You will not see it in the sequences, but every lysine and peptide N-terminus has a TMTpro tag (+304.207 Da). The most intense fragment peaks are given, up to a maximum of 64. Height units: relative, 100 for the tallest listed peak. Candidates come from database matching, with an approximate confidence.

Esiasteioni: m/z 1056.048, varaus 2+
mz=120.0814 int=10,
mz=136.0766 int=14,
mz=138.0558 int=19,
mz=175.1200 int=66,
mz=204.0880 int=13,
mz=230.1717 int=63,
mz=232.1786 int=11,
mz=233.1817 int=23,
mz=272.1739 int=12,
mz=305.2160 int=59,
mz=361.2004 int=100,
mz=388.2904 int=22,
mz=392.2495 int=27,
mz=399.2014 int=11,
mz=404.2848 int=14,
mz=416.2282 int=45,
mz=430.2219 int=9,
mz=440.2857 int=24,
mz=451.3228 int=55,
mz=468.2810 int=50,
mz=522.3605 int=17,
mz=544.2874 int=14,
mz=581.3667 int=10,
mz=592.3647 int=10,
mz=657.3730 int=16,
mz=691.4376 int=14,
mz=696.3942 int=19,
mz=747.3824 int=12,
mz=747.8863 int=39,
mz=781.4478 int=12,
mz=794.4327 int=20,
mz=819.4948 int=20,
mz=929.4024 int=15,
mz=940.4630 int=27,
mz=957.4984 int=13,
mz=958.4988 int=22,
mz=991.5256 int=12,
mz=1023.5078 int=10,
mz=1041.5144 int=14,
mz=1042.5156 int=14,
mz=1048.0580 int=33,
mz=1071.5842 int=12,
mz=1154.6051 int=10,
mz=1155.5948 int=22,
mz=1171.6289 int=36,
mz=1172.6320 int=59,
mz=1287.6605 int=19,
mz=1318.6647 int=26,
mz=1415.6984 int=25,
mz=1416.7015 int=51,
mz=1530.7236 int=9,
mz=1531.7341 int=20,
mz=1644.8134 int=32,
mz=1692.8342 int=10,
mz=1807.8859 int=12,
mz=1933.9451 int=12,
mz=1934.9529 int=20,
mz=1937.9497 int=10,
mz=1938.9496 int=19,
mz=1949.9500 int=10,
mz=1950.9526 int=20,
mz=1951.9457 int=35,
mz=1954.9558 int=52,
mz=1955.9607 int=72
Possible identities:
1. YLDEDTIYHLQPSGR (confidence 99%)
Modified residues: only the fixed ones
Elemental formula: C88[13C]7H144N22[15N]2O30
Monoisotopic mass: 2110.0656 Da
Explained intensity: 32%
Bonds covered: 11 of 14
Species: Mus musculus
Matched peaks:
136.0766: imm(Y)
175.1200: y1
305.2160: cleaved tag
399.2014: y4-NH3
416.2282: y4
440.2857: a1
468.2810: b1
544.2874: y5
581.3667: b2
657.3730: y6
696.3942: b3
794.4327: y7
940.4630: b5
957.4984: y8
1023.5078: b6-H2O
1041.5144: b6
1042.5156: b6 13C
1154.6051: b7
1171.6289: y10
1415.6984: y12
1530.7236: y13

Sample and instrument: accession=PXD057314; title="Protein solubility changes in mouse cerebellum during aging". The sample originates from Mus musculus. Recorded for this sample: run type: fraction series; material: cerebellum; fraction: 64. Peptides were produced with trypsin as the protease. Instrument: Orbitrap Exploris 480, HCD.